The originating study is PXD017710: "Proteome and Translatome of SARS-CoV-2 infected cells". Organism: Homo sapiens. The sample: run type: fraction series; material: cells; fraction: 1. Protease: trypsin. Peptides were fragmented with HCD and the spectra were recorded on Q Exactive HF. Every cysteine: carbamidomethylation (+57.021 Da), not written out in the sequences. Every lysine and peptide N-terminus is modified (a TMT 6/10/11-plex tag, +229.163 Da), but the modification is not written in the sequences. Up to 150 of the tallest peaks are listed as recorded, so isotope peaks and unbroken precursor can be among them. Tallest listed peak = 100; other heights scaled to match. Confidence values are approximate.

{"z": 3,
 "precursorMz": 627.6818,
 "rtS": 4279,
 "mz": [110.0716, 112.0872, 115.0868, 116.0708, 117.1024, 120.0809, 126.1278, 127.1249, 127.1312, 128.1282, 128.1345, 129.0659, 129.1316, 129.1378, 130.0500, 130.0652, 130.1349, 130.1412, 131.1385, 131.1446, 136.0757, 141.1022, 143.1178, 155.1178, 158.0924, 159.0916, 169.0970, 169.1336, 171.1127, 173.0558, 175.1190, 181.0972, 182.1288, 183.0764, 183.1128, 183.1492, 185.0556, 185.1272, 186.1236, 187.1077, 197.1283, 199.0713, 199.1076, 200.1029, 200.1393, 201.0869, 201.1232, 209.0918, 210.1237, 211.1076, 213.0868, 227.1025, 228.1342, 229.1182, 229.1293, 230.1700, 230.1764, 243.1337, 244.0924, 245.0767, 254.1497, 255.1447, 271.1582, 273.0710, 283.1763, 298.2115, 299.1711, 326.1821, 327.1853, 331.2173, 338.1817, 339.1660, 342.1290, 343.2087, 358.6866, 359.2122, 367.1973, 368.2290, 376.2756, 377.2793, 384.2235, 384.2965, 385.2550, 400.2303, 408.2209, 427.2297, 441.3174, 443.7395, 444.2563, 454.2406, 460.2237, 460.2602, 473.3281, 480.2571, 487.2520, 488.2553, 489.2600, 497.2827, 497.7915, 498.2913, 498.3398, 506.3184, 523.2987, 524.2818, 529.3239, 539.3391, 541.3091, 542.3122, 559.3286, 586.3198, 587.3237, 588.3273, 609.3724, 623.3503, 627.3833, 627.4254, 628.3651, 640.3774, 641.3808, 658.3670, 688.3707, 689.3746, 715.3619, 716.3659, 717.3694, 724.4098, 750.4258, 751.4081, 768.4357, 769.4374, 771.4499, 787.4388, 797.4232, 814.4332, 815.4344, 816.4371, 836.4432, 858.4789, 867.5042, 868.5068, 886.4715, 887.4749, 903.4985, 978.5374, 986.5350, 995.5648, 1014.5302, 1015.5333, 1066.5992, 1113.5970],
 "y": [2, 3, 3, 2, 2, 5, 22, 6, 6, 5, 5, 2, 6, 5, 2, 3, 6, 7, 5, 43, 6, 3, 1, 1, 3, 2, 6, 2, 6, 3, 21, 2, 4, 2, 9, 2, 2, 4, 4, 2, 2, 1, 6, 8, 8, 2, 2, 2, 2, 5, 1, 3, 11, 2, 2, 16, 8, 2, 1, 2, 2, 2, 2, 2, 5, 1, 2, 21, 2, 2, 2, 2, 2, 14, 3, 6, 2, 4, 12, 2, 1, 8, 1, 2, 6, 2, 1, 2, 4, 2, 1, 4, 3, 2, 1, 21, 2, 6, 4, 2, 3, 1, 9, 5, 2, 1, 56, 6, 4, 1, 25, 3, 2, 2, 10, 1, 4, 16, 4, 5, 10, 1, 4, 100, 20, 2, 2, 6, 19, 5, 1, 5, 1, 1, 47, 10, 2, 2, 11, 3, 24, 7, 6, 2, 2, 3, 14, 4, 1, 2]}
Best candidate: EEVEVAQVQVPTPAR (very high)
PTMs: only the fixed ones | Calculated mass: 1880.0206 Da | Precursor error: +1.6 ppm | Explained intensity: 78% | Bond coverage: 13 of 14 | Measured neutral mass: 1880.024 Da | Order taken from the database: P13-A14
Annotation:
  175.1190 y(1)
  343.2087 y(3)
  444.2563 y(4)
  541.3091 y(5)
  271.1582 y(5)(2+)
  640.3774 y(6)
  768.4357 y(7)
  867.5042 y(8)
  995.5648 y(9)
  1066.5992 y(10)
  359.2122 b(1)
  488.2553 b(2)
  587.3237 b(3)
  716.3659 b(4)
  815.4344 b(5)
  886.4715 b(6)
  1014.5302 b(7)
  1113.5970 b(8)
  158.0924 y(1)-NH3
  229.1293 y(2)-NH3
  326.1821 y(3)-NH3
  427.2297 y(4)-NH3
  523.2987 y(5)-H2O
  524.2818 y(5)-NH3
  623.3503 y(6)-NH3
  750.4258 y(7)-H2O
  751.4081 y(7)-NH3
  978.5374 y(9)-NH3
  797.4232 b(5)-H2O
  331.2173 a(1)
  460.2602 a(2)
  559.3286 a(3)
  688.3707 a(4)
  787.4388 a(5)
  858.4789 a(6)
  986.5350 a(7)
  141.1022 int(PA-CO)
  143.1178 int(VA-CO)
  169.0970 int(PA)
  169.1336 int(VP-CO)
  171.1127 int(VA)
  181.0972 int(PT-H2O)
  197.1283 int(VP)
  199.1076 int(PT)
  200.1029 int(AQ)
  200.1393 int(QV-CO)
  201.1232 int(EV-CO)
  211.1076 int(EV-H2O)
  228.1342 int(QV)
  229.1182 int(EV)
  299.1711 int(VAQ)
  367.1973 int(PTPA)
  112.0872 immonium R-NH3
  230.1700 cleaved tag
  126.1278 tag reporter
  127.1249 tag reporter
  127.1312 tag reporter
  128.1282 tag reporter
  128.1345 tag reporter
  129.1316 tag reporter
  129.1378 tag reporter
  130.1349 tag reporter
  130.1412 tag reporter
  131.1385 tag reporter
  131.1446 tag reporter
  327.1853 y(3)-NH3 isotope
  489.2600 b(2) isotope
  542.3122 y(5) isotope
  588.3273 b(3) isotope
  641.3808 y(6) isotope
  689.3746 a(4) isotope
  717.3694 b(4) isotope
  769.4374 y(7) isotope
  816.4371 b(5) isotope
  868.5068 y(8) isotope
  887.4749 b(6) isotope
  1015.5333 b(7) isotope